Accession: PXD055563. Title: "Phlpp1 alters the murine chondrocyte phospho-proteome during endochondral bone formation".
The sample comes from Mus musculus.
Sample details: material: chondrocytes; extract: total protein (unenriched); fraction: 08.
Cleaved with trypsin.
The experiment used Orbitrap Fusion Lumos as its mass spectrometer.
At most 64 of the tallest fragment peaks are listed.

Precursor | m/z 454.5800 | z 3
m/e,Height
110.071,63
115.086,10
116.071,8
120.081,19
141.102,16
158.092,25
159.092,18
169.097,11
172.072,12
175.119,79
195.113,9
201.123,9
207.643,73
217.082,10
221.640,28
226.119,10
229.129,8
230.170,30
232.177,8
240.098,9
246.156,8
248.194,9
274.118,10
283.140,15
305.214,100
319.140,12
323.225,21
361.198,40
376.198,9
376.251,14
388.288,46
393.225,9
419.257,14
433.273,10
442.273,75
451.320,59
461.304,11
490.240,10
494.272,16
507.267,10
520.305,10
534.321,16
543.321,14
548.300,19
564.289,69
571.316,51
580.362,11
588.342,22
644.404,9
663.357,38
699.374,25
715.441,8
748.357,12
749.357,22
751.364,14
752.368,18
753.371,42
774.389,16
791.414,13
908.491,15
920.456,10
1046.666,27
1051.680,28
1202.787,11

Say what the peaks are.
y1: 175.119
y2: 246.156
y3: 393.225
y4: 507.267
y5: 564.289
y6: 663.357
y7: 791.414
y8: 920.456
b1: 442.273
b1(2+): 221.640
b2: 571.316
b3: 699.374
y1-17: 158.092
y2-17: 229.129
y3-17: 376.198
y4-17: 490.240
y7-17: 774.389
a2: 543.321
internal GNF: 319.140
imm. H: 110.071
imm. F: 120.081
intact tag: 305.214

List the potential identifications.
(+304.21)-HEQVGNFAR
Match confidence: 99%